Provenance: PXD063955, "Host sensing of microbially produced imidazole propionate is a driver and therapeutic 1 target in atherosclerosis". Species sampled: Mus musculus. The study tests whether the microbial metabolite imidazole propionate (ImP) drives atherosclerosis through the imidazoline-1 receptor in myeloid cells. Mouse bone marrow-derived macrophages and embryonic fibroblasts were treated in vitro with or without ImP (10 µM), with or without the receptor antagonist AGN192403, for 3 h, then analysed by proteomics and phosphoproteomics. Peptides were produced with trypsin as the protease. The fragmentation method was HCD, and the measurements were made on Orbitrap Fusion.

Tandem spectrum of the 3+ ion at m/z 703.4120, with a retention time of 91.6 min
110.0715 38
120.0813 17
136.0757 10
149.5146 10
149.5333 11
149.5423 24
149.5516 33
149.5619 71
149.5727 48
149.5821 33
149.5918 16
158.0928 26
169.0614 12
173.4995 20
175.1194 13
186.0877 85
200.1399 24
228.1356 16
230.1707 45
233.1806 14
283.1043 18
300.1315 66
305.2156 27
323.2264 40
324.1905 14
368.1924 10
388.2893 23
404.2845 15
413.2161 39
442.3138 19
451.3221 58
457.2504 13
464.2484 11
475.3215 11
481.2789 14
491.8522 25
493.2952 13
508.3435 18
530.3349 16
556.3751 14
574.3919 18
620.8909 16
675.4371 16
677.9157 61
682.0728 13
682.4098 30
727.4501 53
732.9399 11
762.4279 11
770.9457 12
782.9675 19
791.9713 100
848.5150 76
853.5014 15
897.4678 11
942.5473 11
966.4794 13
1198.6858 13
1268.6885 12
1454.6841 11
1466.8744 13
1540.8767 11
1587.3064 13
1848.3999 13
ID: NANLIEVNEEVK[+304.2071]K[+304.2071]
Confidence: 99%
Formula: C80[13C]14H160N20[15N]4O29
Intensity explained: 47%
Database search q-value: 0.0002
From protein: Vacuolar fusion protein CCZ1 homolog (Ccz1, Q8C1Y8)
Residues: 455-467
Taxon: Mus musculus
Annotated peaks:
451.3221  y1+
442.3138  y2++
491.8522  y3++
556.3751  y4++
620.8909  y5++
677.9157  y6++
727.4501  y7++
791.9713  y8++
848.5150  y9++
186.0877  b2+
300.1315  b3+
413.2161  b4+
782.9675  y8-H2O++
169.0614  b2-NH3+
283.1043  b3-NH3+
158.0928  a2+
200.1399  internal NL-CO
228.1356  internal NL
305.2156  whole tag